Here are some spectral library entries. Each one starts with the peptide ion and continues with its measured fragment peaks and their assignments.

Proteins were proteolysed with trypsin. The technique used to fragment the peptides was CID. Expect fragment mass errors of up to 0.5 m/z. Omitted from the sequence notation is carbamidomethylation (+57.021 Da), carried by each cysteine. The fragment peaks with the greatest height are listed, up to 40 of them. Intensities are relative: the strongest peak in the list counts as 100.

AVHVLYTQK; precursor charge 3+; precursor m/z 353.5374
BEGIN PEAKS
(129.12, 13) = y1-H2O;
(136.03, 7) = Y immonium;
(143.17, 4);
(180.13, 4);
(185.17, 6);
(197.11, 8);
(213.22, 3);
(214.15, 4);
(219.15, 3);
(224.19, 4);
(260.58, 10) = b5(2+);
(261.31, 6);
(270.28, 14) = y4(2+);
(274.36, 3);
(275.05, 8) = y2;
(376.26, 43) = y3 or y6(2+);
(377.27, 6);
(407.31, 9) = b4;
(421.28, 5);
(423.86, 43);
(426.49, 3);
(435.95, 34);
(436.90, 3);
(444.92, 23) = y7(2+);
(446.05, 4);
(457.02, 5);
(463.36, 4);
(464.24, 100);
(465.25, 26);
(473.34, 7);
(485.39, 10) = y8-H2O(2+);
(494.43, 21) = y8(2+);
(520.24, 18) = b5;
(521.21, 11);
(522.24, 4);
(525.16, 6);
(539.22, 28) = y4;
(540.26, 7) = y4 M+1;
(577.29, 61);
(578.31, 14)
END PEAKS
Confidence in the match: 99%

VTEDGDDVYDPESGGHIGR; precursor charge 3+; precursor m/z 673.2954
BEGIN PEAKS
(312.31, 2) = b3-H2O;
(342.30, 2);
(387.45, 2);
(413.32, 4);
(446.36, 4) = y9-H2O(2+);
(455.29, 24) = y9(2+);
(455.92, 13);
(512.97, 14) = y10(2+);
(514.21, 5);
(539.46, 3) = y5;
(585.32, 4);
(594.51, 44) = y11(2+);
(595.29, 3);
(596.41, 4) = y6;
(597.57, 2);
(683.43, 8) = y7;
(701.51, 13) = y13(2+);
(702.40, 2);
(714.33, 3) = b7-H2O;
(729.84, 3);
(732.32, 3) = b7;
(759.07, 10) = y14(2+);
(780.59, 3);
(787.43, 18) = y15(2+);
(788.08, 12);
(813.50, 4) = b8-H2O;
(831.46, 2) = b8;
(845.14, 45) = y16(2+);
(845.96, 6);
(900.67, 17) = y17-H2O(2+);
(901.71, 3);
(909.65, 100) = y17(2+) or y9;
(910.53, 19);
(951.20, 4);
(960.25, 20) = y18(2+);
(960.96, 4);
(965.13, 5);
(1024.55, 5) = y10;
(1109.51, 3) = b10;
(1187.54, 2) = y11
END PEAKS
Confidence in the match: 99%

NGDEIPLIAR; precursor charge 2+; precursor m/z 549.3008
BEGIN PEAKS
(172.21, 2);
(246.27, 3) = y2;
(269.16, 1) = b3-H2O;
(270.18, 2) = b3-NH3;
(277.20, 2);
(287.19, 3) = b3;
(355.31, 2);
(358.32, 3);
(359.35, 2);
(381.21, 3);
(398.25, 4) = b4-H2O;
(399.24, 6) = b4-NH3;
(409.38, 1);
(415.39, 4);
(416.24, 11) = b4;
(417.36, 2) = b4 M+1;
(418.61, 1);
(465.39, 2);
(466.29, 8);
(467.23, 4);
(569.39, 100) = y5;
(570.42, 12) = y5 M+1;
(599.47, 5);
(600.13, 2);
(643.05, 2);
(667.44, 3);
(682.46, 14) = y6;
(683.48, 3) = y6 M+1;
(698.62, 4);
(707.64, 14);
(708.45, 3);
(715.42, 2);
(721.23, 2);
(772.05, 3);
(780.40, 1);
(811.56, 11) = y7;
(812.48, 2) = y7 M+1;
(835.48, 1) = b8-NH3;
(852.48, 2) = b8;
(926.62, 4) = y8
END PEAKS
Confidence in the match: 99%

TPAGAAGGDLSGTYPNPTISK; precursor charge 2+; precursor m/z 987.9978
BEGIN PEAKS
(451.28, 11) = b6-H2O;
(545.27, 37) = y5;
(597.30, 9);
(698.32, 21) = b9;
(756.45, 100) = y7;
(757.48, 42) = y7 M+1;
(793.51, 17) = b10-H2O;
(811.45, 20) = b10;
(862.50, 14);
(898.45, 9) = b11;
(901.54, 9) = y8-H2O;
(1020.54, 14) = y9;
(1021.56, 11) = y9 M+1;
(1038.48, 10) = b13-H2O;
(1056.54, 16) = b13;
(1077.57, 60) = y10;
(1078.59, 31) = y10 M+1;
(1079.58, 9);
(1164.63, 66) = y11;
(1165.65, 32) = y11 M+1;
(1166.64, 11);
(1183.58, 9);
(1201.48, 34) = b14-H2O;
(1202.58, 25) = b14-H2O M+1;
(1219.51, 31) = b14;
(1220.51, 22) = b14 M+1;
(1277.69, 30) = y12;
(1278.71, 29) = y12 M+1;
(1323.78, 11);
(1392.82, 10) = y13;
(1430.70, 20) = b16;
(1431.68, 13);
(1449.76, 24) = y14;
(1450.66, 14) = y14 M+1;
(1506.73, 51) = y15;
(1507.76, 29) = y15 M+1;
(1577.74, 29) = y16;
(1578.83, 19) = y16 M+1;
(1741.86, 10) = b19;
(1742.86, 9) = b19 M+1
END PEAKS
Confidence in the match: 90%

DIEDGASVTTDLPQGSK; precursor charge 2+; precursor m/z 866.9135
BEGIN PEAKS
(516.23, 57) = y5;
(517.17, 5) = y5 M+1;
(530.24, 5) = b5;
(601.19, 13) = b6;
(629.36, 26) = y6;
(670.31, 6) = b7-H2O;
(677.34, 8);
(688.35, 7);
(698.29, 17);
(722.92, 39);
(744.39, 9) = y7;
(776.41, 9);
(787.35, 12) = b8;
(875.53, 9);
(876.48, 6);
(888.35, 5) = b9;
(928.53, 5) = y9-H2O;
(946.46, 100) = y9;
(947.47, 16) = y9 M+1;
(961.94, 10);
(971.48, 6) = b10-H2O;
(1002.42, 13);
(1004.45, 6);
(1045.55, 22) = y10;
(1046.50, 5) = y10 M+1;
(1073.49, 13);
(1092.52, 6);
(1104.53, 8) = b11;
(1132.53, 48) = y11;
(1133.54, 14) = y11 M+1;
(1172.65, 5);
(1181.55, 5);
(1199.44, 15) = b12-H2O;
(1200.56, 5);
(1203.65, 5) = y12;
(1217.51, 25) = b12;
(1218.49, 10) = b12 M+1;
(1260.59, 5) = y13;
(1375.63, 7) = y14;
(1586.70, 5) = b16
END PEAKS
Confidence in the match: 99%